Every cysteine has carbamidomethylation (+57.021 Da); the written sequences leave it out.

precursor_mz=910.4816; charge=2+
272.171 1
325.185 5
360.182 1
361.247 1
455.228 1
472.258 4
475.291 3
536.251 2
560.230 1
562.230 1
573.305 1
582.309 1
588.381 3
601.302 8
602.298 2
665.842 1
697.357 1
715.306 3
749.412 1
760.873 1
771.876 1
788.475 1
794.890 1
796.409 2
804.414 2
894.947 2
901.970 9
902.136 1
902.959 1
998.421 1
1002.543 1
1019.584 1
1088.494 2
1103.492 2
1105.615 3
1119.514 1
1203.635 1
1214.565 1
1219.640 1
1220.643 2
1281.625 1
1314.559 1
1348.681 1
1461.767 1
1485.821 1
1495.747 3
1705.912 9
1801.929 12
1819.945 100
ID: NPIFENSTESILNTIK (very strong)
Modifications: none; Mass error: +6.8 ppm; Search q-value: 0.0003; Observed mass: 1818.949 Da; Order not fixed by the main ion series: P2-I3, S7-E9, T14-K16
Annotation: 325.19: b3, 361.25: y3, 455.23: b4-NH3, 472.26: b4, 475.29: y4, 573.31: a5, 588.38: y5, 601.30: b5, 665.84: y12-H2O++, 788.48: y7, 796.41: y14-NH3++, 901.97: precursor-NH3++, 1105.62: y10, 1119.51: b10, 1214.57: b11-H2O, 1219.64: y11, 1220.64: y11 M+1, 1348.68: y12, 1495.75: y13, 1705.91: y15, 1819.95: precursor

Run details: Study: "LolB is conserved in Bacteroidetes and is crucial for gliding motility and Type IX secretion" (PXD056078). Sample origin: Flavobacterium johnsoniae. The digestion used trypsin. Acquired on timsTOF Pro.